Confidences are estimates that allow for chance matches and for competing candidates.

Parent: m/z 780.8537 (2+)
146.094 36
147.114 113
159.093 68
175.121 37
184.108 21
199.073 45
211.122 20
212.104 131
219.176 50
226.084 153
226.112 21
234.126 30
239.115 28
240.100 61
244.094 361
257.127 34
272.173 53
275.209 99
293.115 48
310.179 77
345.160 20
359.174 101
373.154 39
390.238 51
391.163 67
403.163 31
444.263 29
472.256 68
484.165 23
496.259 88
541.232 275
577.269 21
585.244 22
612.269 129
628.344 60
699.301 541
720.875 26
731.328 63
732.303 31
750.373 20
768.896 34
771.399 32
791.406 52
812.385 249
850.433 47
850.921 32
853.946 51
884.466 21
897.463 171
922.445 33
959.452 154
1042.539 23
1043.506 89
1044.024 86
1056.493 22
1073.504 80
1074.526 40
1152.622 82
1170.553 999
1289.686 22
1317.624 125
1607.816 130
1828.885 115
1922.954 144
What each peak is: 147.114 (y1 +K) | 275.209 (y2 +K) | 390.238 (y3 +D) | 541.232 (y4 +C[Trioxidation]) | 612.269 (y5 +A) | 699.301 (y6 +S) | 812.385 (y7 +L) | 959.452 (y8 +F) | 1073.504 (y9 +N) | 1170.553 (y10 +P) | 1317.624 (y11 +F) | 244.094 (b2 +EN) | 391.163 (b3 +F) | 577.269 (y10-NH3++) | 226.084 (b2-H2O) | 373.154 (b3-H2O) | 732.303 (b6-NH3) | 184.108 (int. PN-CO) | 212.104 (int. PN) | 359.174 (int. NFP) | 472.256 (int. PNFL)
Possible sequences:
  ENFPNFLSAC[Trioxidation]DKK 90%
Molecular formula: C67H101N17O24S | Calculated monoisotopic mass: 1559.6926 Da | Error: +0.2 ppm | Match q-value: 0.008 | Precursor neutral mass: 1559.693 Da

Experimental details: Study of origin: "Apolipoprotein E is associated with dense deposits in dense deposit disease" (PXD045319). Taxonomy: Homo sapiens. The study compares the glomerular proteome of two forms of C3 glomerulopathy, dense deposit disease and C3 glomerulonephritis, to explain why deposits appear dense only in dense deposit disease. Glomeruli were laser-microdissected from kidney biopsies of patient cases and controls and analysed by label-free LC-MS/MS. The sample: material: laser-microdissected glomeruli (FFPE kidney biopsy); clinical group: C3 glomerulonephritis. Proteins were digested with trypsin.